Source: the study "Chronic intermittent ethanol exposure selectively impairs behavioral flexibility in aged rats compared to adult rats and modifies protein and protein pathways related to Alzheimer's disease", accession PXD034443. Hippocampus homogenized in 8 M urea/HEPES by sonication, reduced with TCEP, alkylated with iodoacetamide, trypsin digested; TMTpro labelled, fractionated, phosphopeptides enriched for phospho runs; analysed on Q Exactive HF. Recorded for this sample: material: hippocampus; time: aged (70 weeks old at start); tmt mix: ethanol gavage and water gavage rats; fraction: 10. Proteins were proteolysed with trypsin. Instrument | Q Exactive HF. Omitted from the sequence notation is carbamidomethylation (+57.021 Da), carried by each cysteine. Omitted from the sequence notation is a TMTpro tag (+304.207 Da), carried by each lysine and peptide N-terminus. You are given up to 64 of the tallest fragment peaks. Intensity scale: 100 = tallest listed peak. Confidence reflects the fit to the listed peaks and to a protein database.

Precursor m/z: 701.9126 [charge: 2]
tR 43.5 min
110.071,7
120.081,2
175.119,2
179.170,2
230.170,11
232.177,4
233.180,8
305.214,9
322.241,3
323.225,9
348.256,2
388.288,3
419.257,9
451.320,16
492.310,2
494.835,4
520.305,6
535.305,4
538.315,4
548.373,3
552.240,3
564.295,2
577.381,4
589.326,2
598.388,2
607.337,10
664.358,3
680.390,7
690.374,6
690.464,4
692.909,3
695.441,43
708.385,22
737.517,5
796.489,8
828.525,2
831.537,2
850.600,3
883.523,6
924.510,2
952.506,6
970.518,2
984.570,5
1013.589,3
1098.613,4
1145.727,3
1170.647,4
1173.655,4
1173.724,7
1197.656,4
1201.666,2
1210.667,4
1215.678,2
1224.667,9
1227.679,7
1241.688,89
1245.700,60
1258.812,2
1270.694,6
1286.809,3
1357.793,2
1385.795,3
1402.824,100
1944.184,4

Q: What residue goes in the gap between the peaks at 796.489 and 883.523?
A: With a residue mass of 87.032, serine (S) matches the gap of 87.034.

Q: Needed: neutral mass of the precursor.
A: It is 1401.811 Da, since (m/z − 1.00728) × 2 gives that value.

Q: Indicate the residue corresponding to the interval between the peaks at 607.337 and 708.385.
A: The gap comes to 101.048. The residue that fits is threonine (T), residue mass 101.048.

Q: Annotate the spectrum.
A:
p+: 1402.824
y(3)+: 695.441
b(4)+: 708.385
y(1)+: 451.320
b(3)+: 607.337
tag ion: 305.214
b(1)+: 419.257
y(4)+: 796.489
a(4)+: 680.390
y(5)+: 883.523
b(2)+: 520.305
b(6)+: 952.506
b(4)-H2O+: 690.374
y(6)+: 984.570
p-H2O++: 692.909
b(3)-H2O+: 589.326
imm F: 120.081
y(2)+: 598.388
a(6)+: 924.510
a(2)+: 492.310

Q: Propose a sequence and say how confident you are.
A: NTSTPFK
Match confidence: 99%